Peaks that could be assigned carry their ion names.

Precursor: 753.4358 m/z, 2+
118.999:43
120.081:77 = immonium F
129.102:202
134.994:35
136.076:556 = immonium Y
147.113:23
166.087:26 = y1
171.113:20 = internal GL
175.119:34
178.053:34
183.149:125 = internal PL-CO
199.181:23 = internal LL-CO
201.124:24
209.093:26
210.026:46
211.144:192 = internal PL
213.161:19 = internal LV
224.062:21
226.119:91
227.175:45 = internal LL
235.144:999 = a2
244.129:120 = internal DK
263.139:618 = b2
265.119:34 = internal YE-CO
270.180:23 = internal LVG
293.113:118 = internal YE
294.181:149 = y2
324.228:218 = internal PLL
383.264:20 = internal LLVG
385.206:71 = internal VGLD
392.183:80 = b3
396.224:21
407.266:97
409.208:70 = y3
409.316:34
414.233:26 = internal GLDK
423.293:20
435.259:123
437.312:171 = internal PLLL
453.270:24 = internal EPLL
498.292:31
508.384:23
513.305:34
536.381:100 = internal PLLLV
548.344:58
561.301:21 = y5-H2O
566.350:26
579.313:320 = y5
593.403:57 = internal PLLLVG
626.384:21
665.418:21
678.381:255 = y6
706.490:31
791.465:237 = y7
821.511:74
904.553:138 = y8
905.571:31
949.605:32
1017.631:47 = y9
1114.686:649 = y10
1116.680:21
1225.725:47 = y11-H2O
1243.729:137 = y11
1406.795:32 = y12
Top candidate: VYEPLLLVGLDKF
Confidence in the match: 0.99
Chemical formula: C74H116N14O19
Monoisotopic mass: 1504.8541 Da
Mass error: +1.9 ppm
Explained intensity: 82%
Cleavages seen: 11 of 12
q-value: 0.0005
Protein's organism: Saccharomyces cerevisiae
Peptide ends: one end was not made by the enzyme
Order not shown by the fragments: G9-L10

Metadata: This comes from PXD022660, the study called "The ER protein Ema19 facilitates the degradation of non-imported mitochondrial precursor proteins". Species listed for the study: Chlamydomonas reinhardtii and Saccharomyces cerevisiae. Experimental condition: material: cell lysate; medium: full medium with 2% glucose; extract: GFP-Trap co-immunoprecipitation, on-bead tryptic digest. Digestion enzyme: trypsin. Analysis was carried out on Q Exactive HF. Fragment peaks have been charge-reduced to 1+ wherever their charge could be determined.